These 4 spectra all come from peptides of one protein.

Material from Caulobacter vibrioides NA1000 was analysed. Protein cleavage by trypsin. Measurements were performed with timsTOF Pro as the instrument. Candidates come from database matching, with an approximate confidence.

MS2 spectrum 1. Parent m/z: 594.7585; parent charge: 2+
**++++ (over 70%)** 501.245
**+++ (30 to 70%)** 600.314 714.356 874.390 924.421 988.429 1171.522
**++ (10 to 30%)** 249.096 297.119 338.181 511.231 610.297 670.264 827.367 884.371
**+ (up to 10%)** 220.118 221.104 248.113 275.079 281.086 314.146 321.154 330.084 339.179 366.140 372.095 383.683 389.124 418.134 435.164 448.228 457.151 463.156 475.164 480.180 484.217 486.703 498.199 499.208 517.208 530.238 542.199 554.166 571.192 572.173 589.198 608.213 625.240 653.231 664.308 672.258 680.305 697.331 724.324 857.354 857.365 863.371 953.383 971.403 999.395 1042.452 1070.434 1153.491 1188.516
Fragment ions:
* 338.18 = y2
* 501.25 = y3
* 600.31 = y4
* 714.36 = y5
* 874.39 = y6
* 988.43 = y7
* 530.24 = y8²⁺
* 475.16 = b4
* 589.20 = b5
* 321.15 = y2-NH3
* 484.22 = y3-NH3
* 697.33 = y5-NH3
* 857.37 = y6-NH3
* 971.40 = y7-NH3
* 297.12 = b3-H2O
* 457.15 = b4-H2O
* 571.19 = b5-H2O
* 572.17 = b5-NH3
* 670.26 = b6-H2O
* 1188.52 = precursor
* 275.08 = internal NC[Carbamidomethyl]
* 389.12 = internal NC[Carbamidomethyl]N
First choice: EANC[Carbamidomethyl]NVYYR, probability 0.99
Probably co-isolated: QHPYSEWSR/2 at m/z 595.27, with y3 448.23, y5 664.31, y6 827.37, y7 924.42

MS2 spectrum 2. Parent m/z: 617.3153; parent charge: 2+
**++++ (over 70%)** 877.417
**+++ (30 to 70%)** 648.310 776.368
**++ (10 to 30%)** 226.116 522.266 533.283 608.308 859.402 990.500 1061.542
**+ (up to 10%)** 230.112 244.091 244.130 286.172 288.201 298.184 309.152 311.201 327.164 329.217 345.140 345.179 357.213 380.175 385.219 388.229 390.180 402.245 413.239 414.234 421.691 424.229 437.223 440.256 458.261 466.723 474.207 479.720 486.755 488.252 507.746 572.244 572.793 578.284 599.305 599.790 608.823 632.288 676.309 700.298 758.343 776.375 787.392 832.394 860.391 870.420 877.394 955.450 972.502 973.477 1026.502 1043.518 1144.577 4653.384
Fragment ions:
* 288.20 = y2
* 402.25 = y3
* 533.28 = y4
* 648.31 = y5
* 776.38 = y6
* 877.42 = y7
* 990.50 = y8
* 1061.54 = y9
* 244.13 = b3
* 357.21 = b4
* 458.26 = b5
* 832.39 = b8
* 385.22 = y3-NH3
* 380.18 = y6-NH3²⁺
* 859.40 = y7-H2O
* 860.39 = y7-NH3
* 972.50 = y8-H2O
* 973.48 = y8-NH3
* 486.76 = y8-H2O²⁺
* 1043.52 = y9-H2O
* 522.27 = y9-H2O²⁺
* 1144.58 = y10-H2O
* 572.79 = y10-H2O²⁺
* 226.12 = b3-H2O
* 440.26 = b5-H2O
* 329.22 = a4
* 608.31 = precursor-H2O²⁺
* 230.11 = internal TQ
* 244.09 = internal QD
* 345.14 = internal TQD
* 414.23 = internal ALTQ
First choice: ATALTQDMNLR, probability 0.99

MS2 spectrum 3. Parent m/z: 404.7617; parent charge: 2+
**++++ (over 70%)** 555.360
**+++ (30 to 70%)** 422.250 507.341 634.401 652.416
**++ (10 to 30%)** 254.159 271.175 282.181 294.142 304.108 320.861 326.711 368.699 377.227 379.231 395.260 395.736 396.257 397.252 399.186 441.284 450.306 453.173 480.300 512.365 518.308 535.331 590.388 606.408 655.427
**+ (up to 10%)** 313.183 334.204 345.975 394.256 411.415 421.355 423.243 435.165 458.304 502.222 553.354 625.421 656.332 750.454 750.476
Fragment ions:
* 458.30 = y4
* 555.36 = y5
* 652.42 = y6
* 326.71 = y6²⁺
* 254.16 = b2
* 422.25 = b4
* 535.33 = b5
* 634.40 = b6
* 441.28 = y4-NH3
* 518.31 = b5-NH3
* 394.26 = a4
* 507.34 = a5
* 606.41 = a6
* 282.18 = internal PAI
* 379.23 = internal PPAI
First choice: RPPAIVR, probability 0.99

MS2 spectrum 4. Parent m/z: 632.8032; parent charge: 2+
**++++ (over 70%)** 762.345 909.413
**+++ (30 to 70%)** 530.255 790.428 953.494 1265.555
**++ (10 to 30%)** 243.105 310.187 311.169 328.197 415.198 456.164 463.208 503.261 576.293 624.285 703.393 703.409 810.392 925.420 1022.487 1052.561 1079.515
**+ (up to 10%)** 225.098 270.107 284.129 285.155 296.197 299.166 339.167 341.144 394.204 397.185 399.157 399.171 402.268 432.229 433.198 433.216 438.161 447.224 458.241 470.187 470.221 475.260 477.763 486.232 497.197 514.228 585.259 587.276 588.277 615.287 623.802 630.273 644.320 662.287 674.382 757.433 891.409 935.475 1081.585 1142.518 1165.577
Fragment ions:
* 433.20 = y3
* 530.26 = y4
* 762.35 = y6
* 909.41 = y7
* 1022.49 = y8
* 1079.52 = y9
* 243.11 = b3
* 503.26 = b5
* 415.20 = y3-H2O
* 891.41 = y7-H2O
* 588.28 = y10-H2O²⁺
* 225.10 = b3-H2O
* 339.17 = b4-NH3
* 486.23 = b5-NH3
* 623.80 = precursor-H2O²⁺
* 624.29 = precursor-NH3²⁺
* 285.16 = internal NGL
First choice: ANGLFMTPEER, probability 0.99

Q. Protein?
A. Glucans biosynthesis glucosyltransferase H (opgH, B8GX72).

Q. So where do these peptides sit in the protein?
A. ATALTQDMNLR (52-62), EANCNVYYR (206-214), ANGLFMTPEER (615-625), RPPAIVR (626-632).

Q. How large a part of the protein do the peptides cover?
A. Sequence coverage is 6% (38 of 663 residues).